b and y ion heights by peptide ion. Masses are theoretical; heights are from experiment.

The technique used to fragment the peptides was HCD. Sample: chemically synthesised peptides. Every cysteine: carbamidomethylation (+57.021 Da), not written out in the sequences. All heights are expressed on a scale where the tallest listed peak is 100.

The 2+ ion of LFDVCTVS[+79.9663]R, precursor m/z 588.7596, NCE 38
376.187:100.0 <b3>;
175.119:70.0 <y1>;
261.160:61.0 <b2>;
542.233:10.0 <y4>

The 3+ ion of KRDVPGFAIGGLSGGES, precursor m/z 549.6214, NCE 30
106.050:100.0 <y1>;
771.407:98.0 <b16(2+)>;
549.806:94.0 <b11(2+)>;
706.886:89.0 <b15(2+)>;
606.348:63.0 <b12(2+)>;
436.243:54.0 <b8(2+)>;
649.864:43.0 <b13(2+)>;
678.375:32.0 <b14(2+)>;
492.785:30.0 <b9(2+)>;
871.478:28.0 <b8>;
499.299:23.0 <b4>;
400.724:17.0 <b7(2+)>;
521.296:16.0 <b10(2+)>;
984.562:15.0 <b9>;
1098.605:13.0 <b11>;
800.441:12.0 <b7>;
436.167:9.0 <y5>;
235.092:8.0 <y2>;
663.294:8.0 <y8>;
349.135:6.0 <y4>;
400.230:6.0 <b3>;
653.373:6.0 <b6>;
292.114:4.0 <y3>;
1041.584:4.0 <b10>;
298.679:3.0 <b5(2+)>;
776.378:3.0 <y9>;
1211.690:3.0 <b12>;
327.190:2.0 <b6(2+)>;
250.153:1.0 <b4(2+)>;
596.352:1.0 <b5>

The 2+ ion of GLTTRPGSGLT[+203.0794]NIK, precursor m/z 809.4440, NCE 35
147.113:100.0 <y1>;
529.309:72.0 <b5>;
940.521:64.0 <b10>;
260.197:52.0 <y2>;
827.437:33.0 <b9>;
374.240:28.0 <y3>;
171.113:26.0 <b2>;
470.764:18.0 <b10(2+)>;
272.160:8.0 <b3>;
770.416:8.0 <b8>;
1244.648:8.0 <b11>;
623.344:5.0 <y10(2+)>;
683.383:5.0 <b7>

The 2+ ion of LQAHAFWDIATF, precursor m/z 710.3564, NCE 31
969.458:100.0 <b8>;
267.134:85.0 <y2>;
1082.542:43.0 <b9>;
970.467:40.0 <y8>;
166.086:39.0 <y1>;
1153.579:39.0 <b10>;
485.233:38.0 <b8(2+)>;
521.283:24.0 <b5>;
668.352:24.0 <b6>;
854.431:16.0 <b7>;
541.775:15.0 <b9(2+)>;
450.246:14.0 <b4>;
242.150:12.0 <b2>;
338.171:7.0 <y3>;
313.187:5.0 <b3>;
577.293:5.0 <b10(2+)>;
627.817:4.0 <b11(2+)>

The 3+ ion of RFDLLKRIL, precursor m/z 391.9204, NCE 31
419.204:100.0 <b3>;
529.382:70.0 <y4>;
532.288:36.0 <b4>;
642.466:24.0 <y5>;
401.287:14.0 <y3>;
321.737:8.0 <y5(2+)>;
304.177:7.0 <b2>;
465.288:5.0 <b7(2+)>;
645.372:5.0 <b5>;
378.279:4.0 <y6(2+)>;
132.102:2.0 <y1>;
265.195:2.0 <y4(2+)>;
245.186:1.0 <y2>;
755.550:1.0 <y6>

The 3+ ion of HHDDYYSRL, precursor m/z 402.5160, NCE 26
538.298:100.0 <y4>;
375.235:90.0 <y3>;
505.179:75.0 <b4>;
253.093:43.0 <b4(2+)>;
668.242:37.0 <b5>;
275.125:18.0 <b2>;
701.362:15.0 <y5>;
269.653:8.0 <y4(2+)>;
195.580:5.0 <b3(2+)>;
390.152:5.0 <b3>;
288.203:4.0 <y2>;
132.102:3.0 <y1>;
334.625:3.0 <b5(2+)>;
351.184:2.0 <y5(2+)>;
816.389:2.0 <y6>

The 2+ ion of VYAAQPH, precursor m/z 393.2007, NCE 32
253.130:100.0 <y2>;
523.262:25.0 <y5>;
156.077:22.0 <y1>;
263.139:10.0 <b2>;
686.326:8.0 <y6>;
452.225:6.0 <y4>;
381.188:2.0 <y3>;
334.176:1.0 <b3>

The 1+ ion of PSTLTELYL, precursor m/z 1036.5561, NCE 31
629.314:100.0 <b6>;
286.140:77.0 <b3>;
742.398:68.0 <b7>;
399.224:59.0 <b4>;
500.271:31.0 <b5>;
185.092:19.0 <b2>

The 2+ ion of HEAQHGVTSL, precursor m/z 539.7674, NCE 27
330.646:100.0 <b6(2+)>;
380.180:99.0 <b7(2+)>;
430.704:97.0 <b8(2+)>;
759.353:56.0 <b7>;
474.220:50.0 <b9(2+)>;
110.071:35.0 <H immonium>;
267.109:31.0 <b2>;
219.134:29.0 <y2>;
320.182:29.0 <y3>;
603.263:28.0 <b5>;
812.426:25.0 <y8>;
941.469:20.0 <y9>;
660.285:18.0 <b6>;
466.204:17.0 <b4>;
613.330:14.0 <y6>;
302.135:11.0 <b5(2+)>;
860.401:10.0 <b8>;
132.102:6.0 <y1>;
338.146:5.0 <b3>;
476.271:4.0 <y5>;
419.250:2.0 <y4>;
947.433:2.0 <b9>

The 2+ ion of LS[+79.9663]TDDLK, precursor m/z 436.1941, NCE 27
260.197:100.0 <y2>;
591.298:33.0 <y5>;
147.113:29.0 <y1>;
758.297:28.0 <y6>;
490.251:18.0 <y4>;
375.224:16.0 <y3>;
281.090:11.0 <b2>;
612.191:6.0 <b5>

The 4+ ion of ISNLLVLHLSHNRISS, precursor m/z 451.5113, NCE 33
525.776:100.0 <y9(2+)>;
631.852:85.0 <y11(2+)>;
688.394:71.0 <y12(2+)>;
800.401:71.0 <y7>;
582.318:66.0 <y10(2+)>;
913.485:52.0 <y8>;
315.166:38.0 <b3>;
744.936:28.0 <y13(2+)>;
576.310:25.0 <y5>;
201.123:23.0 <b2>;
713.369:22.0 <y6>;
1050.544:18.0 <y9>;
457.246:13.0 <y8(2+)>;
428.250:11.0 <b4>;
106.050:8.0 <y1>;
357.188:7.0 <y6(2+)>;
462.267:6.0 <y4>;
1163.628:6.0 <y10>;
421.570:4.0 <y11(3+)>;
350.853:3.0 <y9(3+)>;
400.704:3.0 <y7(2+)>;
459.265:3.0 <y12(3+)>;
193.082:2.0 <y2>;
388.548:2.0 <y10(3+)>;
671.385:2.0 <b12(2+)>;
749.436:2.0 <b13(2+)>;
801.957:2.0 <y14(2+)>;
496.960:1.0 <y13(3+)>

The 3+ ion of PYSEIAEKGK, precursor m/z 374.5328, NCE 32
532.309:100.0 <y5>;
477.198:73.0 <b4>;
332.229:65.0 <y3>;
204.134:58.0 <y2>;
261.123:51.0 <b2>;
348.155:45.0 <b3>;
461.272:43.0 <y4>;
645.393:33.0 <y6>;
861.468:21.0 <y8>;
774.436:14.0 <y7>;
147.113:8.0 <y1>;
266.658:8.0 <y5(2+)>;
590.282:7.0 <b5>;
323.200:5.0 <y6(2+)>;
431.237:3.0 <y8(2+)>;
512.769:3.0 <y9(2+)>